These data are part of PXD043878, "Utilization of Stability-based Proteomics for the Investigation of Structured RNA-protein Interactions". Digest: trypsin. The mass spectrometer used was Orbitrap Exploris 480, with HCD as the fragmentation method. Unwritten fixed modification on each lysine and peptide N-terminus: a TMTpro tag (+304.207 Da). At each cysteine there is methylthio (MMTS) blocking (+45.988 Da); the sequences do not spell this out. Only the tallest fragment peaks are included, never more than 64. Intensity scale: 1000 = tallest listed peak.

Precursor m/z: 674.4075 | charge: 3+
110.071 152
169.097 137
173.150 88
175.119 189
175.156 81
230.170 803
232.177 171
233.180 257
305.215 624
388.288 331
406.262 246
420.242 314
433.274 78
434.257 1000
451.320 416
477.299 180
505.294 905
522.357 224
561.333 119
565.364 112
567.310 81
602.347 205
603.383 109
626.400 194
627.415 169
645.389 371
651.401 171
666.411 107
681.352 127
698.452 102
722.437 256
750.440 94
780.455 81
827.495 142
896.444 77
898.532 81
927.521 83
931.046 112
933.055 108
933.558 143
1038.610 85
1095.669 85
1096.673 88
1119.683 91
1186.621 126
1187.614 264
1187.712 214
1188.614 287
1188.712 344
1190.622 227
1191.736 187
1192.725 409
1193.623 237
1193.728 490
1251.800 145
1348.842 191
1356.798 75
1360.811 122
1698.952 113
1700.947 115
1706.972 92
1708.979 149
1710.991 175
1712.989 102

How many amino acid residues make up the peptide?
A total of 11 residues.

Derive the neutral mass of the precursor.
2020.201 Da, i.e. (m/z − 1.00728) × 3.

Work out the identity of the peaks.
intact tag 305.22 | a1+ 406.26 | b1+ 434.26 | y1+ 451.32 | a2+ 477.30 | b2+ 505.29 | y2+ 522.36 | b3+ 602.35 | y6++ 626.40 | internal PPK 627.42 | y3+ 651.40 | y7-NH3++ 666.41 | internal APPK 698.45 | y4+ 722.44 | b9++ 750.44 | internal PPKAE 827.50 | internal PPKAEA 898.53 | y6+ 1251.80 | y7+ 1348.84

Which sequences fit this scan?
1. EAPAPPKAEAK (0.99)

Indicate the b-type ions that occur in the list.
b1, b2, b3 and b9.

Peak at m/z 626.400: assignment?
It is y6++ at m/z 626.400: the last 6 residues (PKAEAK), charge 2+.

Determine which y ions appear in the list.
y1, y2, y3, y4, y6 and y7.